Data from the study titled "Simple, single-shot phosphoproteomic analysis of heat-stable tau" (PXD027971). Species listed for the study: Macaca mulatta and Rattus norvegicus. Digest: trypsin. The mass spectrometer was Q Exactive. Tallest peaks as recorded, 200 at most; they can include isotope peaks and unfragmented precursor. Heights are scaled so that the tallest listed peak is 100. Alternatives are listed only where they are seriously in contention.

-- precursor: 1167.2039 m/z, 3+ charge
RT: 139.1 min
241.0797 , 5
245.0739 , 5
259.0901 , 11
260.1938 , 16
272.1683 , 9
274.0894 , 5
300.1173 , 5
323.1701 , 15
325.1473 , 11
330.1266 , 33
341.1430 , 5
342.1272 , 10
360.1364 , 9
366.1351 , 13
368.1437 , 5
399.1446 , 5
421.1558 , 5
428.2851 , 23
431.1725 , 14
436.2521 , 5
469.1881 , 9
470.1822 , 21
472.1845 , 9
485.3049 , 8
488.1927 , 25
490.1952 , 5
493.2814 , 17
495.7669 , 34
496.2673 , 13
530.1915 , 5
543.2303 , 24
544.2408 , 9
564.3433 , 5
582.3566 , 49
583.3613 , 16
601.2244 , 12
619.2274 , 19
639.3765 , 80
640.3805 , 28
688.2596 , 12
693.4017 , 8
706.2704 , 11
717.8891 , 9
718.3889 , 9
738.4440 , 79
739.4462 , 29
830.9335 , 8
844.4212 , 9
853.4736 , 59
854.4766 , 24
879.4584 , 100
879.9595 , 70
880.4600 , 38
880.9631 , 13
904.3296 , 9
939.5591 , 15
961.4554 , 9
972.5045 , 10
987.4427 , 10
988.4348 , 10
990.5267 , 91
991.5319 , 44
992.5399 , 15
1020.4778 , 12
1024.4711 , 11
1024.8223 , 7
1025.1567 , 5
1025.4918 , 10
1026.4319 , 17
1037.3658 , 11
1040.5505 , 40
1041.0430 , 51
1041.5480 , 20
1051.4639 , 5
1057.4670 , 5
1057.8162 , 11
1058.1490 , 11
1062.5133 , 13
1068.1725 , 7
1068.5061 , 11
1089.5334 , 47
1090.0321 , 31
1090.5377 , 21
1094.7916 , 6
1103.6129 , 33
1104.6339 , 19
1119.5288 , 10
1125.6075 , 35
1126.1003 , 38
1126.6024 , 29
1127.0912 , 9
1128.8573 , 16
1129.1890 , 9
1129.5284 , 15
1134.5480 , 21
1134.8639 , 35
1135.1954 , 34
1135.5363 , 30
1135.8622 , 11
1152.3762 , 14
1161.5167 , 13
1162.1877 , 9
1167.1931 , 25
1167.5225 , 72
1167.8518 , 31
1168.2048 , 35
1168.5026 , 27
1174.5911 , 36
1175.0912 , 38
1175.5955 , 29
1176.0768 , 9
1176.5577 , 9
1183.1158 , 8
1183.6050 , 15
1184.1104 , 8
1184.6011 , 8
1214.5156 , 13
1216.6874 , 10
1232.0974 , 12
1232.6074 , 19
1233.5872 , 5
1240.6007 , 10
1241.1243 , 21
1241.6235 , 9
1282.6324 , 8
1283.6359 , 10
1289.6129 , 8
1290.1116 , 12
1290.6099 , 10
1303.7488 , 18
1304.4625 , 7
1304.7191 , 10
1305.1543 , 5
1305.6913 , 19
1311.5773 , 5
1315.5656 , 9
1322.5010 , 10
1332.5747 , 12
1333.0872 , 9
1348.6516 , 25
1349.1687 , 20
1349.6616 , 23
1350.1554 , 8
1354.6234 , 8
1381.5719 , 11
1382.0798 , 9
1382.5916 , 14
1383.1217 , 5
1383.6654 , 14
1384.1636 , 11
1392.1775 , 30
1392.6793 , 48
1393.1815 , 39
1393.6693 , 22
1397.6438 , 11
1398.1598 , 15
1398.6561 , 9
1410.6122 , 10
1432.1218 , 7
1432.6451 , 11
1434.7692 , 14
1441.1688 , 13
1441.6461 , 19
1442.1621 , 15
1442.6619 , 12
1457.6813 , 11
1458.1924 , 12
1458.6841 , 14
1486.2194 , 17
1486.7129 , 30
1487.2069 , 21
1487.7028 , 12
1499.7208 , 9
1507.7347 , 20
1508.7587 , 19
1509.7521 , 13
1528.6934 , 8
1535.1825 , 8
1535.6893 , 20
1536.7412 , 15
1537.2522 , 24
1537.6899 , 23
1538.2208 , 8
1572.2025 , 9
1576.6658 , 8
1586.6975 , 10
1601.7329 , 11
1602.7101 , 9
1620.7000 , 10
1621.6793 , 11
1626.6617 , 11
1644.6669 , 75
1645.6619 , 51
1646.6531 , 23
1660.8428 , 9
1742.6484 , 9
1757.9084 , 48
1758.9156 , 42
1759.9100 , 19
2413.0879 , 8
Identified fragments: 241.0797: EE-H2O internal, 245.0739: ED internal, 259.0901: EE internal, 260.1938: y2, 323.1701: PGPA internal, 330.1266: b3, 342.1272: EET-H2O internal, 360.1364: EET internal, 421.1558: PRS(+79.97) internal, 428.2851: y4, 431.1725: b4, 436.2521: PGPAI internal, 470.1822: b5-H2O, 485.3049: y5, 488.1927: b5, 495.7669: y10(2+), 496.2673: y10(2+) M+1, 582.3566: y6, 583.3613: y6 M+1, 601.2244: b6-H2O, 619.2274: b6, 639.3765: y7, 640.3805: y7 M+1, 688.2596: b7-H2O, 706.2704: b7, 717.8891: y14(2+), 718.3889: y14(2+) M+1, 738.4440: y8, 739.4462: y8 M+1, 830.9335: y16(2+), 853.4736: y9, 854.4766: y9 M+1, 879.4584: y17(2+), 879.9595: y17(2+) M+1, 880.4600: y17(2+) M+2, 880.9631: y17(2+) M+3, 904.3296: b9-H2O, 972.5045: y10-H2O, 990.5267: y10, 991.5319: y10 M+1, 992.5399: y10 M+2, 1037.3658: b10, 1040.5505: y20-H3PO4(2+), 1041.0430: y20-H3PO4(2+) M+1, 1041.5480: y20-H3PO4(2+) M+2, 1089.5334: y20(2+), 1090.0321: y20(2+) M+1, 1090.5377: y20(2+) M+2, 1103.6129: y11, 1125.6075: y22-H3PO4(2+), 1126.1003: y22-H3PO4(2+) M+1, 1126.6024: y22-H3PO4(2+) M+2, 1134.5480: prec-H3PO4(3+), 1152.3762: b11, 1161.5167: prec-NH3(3+), 1167.1931: prec(3+), 1167.5225: prec(3+) M+1, 1167.8518: prec(3+) M+2, 1174.5911: y22(2+), 1175.0912: y22(2+) M+1, 1175.5955: y22(2+) M+2, 1183.1158: y23-H3PO4(2+), 1216.6874: y12, 1232.0974: y23(2+), 1232.6074: y23(2+) M+1, 1240.6007: y24-H3PO4(2+), 1289.6129: y24(2+), 1290.1116: y24(2+) M+1, 1290.6099: y24(2+) M+2, 1303.7488: y13, 1304.4625: b13-H2O, 1305.1543: y25-H3PO4(2+), 1322.5010: b13, 1332.5747: b25-H3PO4(2+), 1333.0872: b25-H3PO4(2+) M+1, 1348.6516: y26-H3PO4(2+), 1381.5719: b25(2+), 1382.0798: b25(2+) M+1, 1382.5916: b25(2+) M+2, 1392.1775: y27-H3PO4(2+), 1392.6793: y27-H3PO4(2+) M+1, 1393.1815: y27-H3PO4(2+) M+2, 1397.6438: y26(2+), 1410.6122: b27-H3PO4(2+), 1432.6451: y27-NH3(2+), 1434.7692: y14, 1441.1688: y27(2+), 1457.6813: y28-H3PO4(2+), 1458.1924: y28-H3PO4(2+) M+1, 1458.6841: y28-H3PO4(2+) M+2, 1486.2194: y29-H3PO4(2+), 1486.7129: y29-H3PO4(2+) M+1, 1487.2069: y29-H3PO4(2+) M+2, 1487.7028: y29-H3PO4(2+) M+3, 1535.1825: y29(2+), 1535.6893: y29(2+) M+1, 1536.7412: y30-H3PO4(2+), 1537.2522: y30-H3PO4(2+) M+1, 1576.6658: b30-NH3(2+), 1620.7000: b31(2+), 1644.6669: b16-H3PO4, 1645.6619: b16-H3PO4 M+1, 1646.6531: b16-H3PO4 M+2, 1660.8428: y16, 1742.6484: b16, 1757.9084: y17, 1758.9156: y17 M+1, 1759.9100: y17 M+2
Call: AEETGMSSEDDGLPRS(+79.97)PPEMSLLHDVGPGPAIK (confidence 90%)
Modifications: phosphorylation on S16
Elemental formula: C144H232N39O56PS2
Calculated monoisotopic mass: 3498.5684 Da
Backbone bonds with an ion: 23 of 32
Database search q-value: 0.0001
Protein's organism: Rattus norvegicus
Stretches of unproven order: A1-E3, S8-E9, G12-L13, P14-S16, P18-E19, P30-A31, I32-K33